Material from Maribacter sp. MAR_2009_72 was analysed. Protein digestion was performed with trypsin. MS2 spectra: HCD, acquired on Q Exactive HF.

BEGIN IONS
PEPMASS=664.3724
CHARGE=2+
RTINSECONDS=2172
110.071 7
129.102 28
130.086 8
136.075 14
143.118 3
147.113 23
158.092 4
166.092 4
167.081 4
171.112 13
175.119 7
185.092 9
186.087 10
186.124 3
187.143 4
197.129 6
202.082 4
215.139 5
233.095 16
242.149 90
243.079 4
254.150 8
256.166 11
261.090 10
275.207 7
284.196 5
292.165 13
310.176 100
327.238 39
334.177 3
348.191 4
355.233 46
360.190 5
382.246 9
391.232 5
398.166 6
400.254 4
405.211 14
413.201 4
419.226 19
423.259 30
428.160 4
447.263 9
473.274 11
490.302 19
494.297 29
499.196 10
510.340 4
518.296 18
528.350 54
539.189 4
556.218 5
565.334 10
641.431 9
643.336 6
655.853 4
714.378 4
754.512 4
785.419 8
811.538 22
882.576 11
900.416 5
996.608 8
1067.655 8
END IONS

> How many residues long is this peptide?
The peptide is 13 residues long.

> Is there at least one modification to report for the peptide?
No.

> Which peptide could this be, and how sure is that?
1. EMANAGLIPGVKK, probability 99%

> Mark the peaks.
{"internal AGL": 242.15, "y5": 528.35, "internal AGLI": 355.23, "y1-H2O": 129.10, "y1": 147.11, "y8": 811.54, "y10-NH3++": 490.30, "a2": 233.10, "y9": 882.58, "b2": 261.09, "b5-H2O": 499.20, "y6": 641.43, "internal PGVK": 382.25, "internal PGV": 254.15, "y11": 1067.66, "y1-NH3": 130.09, "y10": 996.61, "y2": 275.21, "b6-H2O": 556.22, "internal GLI": 284.20, "b2-H2O": 243.08, "y7": 754.51, "b4-H2O": 428.16, "p-NH3++": 655.85}

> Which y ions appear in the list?
y1, y2, y5, y6, y7, y8, y9, y10 and y11.

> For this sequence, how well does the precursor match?
The expected m/z is 664.3738, making the error -2.0 ppm.

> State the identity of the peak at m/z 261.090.
At m/z 261.090: b2, corresponding to the first 2 residues (EM), charge 1+.

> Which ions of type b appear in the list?
b2.